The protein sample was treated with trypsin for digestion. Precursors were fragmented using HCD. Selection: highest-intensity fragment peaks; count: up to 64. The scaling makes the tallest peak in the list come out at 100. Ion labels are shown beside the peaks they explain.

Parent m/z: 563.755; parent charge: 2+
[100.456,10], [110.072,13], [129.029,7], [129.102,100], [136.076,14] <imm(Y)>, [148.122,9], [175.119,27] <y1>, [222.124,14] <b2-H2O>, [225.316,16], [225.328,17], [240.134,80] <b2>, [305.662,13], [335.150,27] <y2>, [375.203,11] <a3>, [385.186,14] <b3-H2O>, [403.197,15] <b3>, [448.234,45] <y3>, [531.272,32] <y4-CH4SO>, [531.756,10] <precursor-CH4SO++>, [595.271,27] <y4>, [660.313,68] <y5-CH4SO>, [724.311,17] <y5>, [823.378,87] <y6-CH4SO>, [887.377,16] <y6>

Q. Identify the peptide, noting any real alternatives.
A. (pyro)-QKYEM(ox)LC(cam)R (99%)

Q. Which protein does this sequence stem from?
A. Prolyl 4-hydroxylase subunit alpha-1 (P4ha1, Q60715), residues 287 to 294.

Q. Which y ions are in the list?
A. y1, y2, y3, y4, y5 and y6.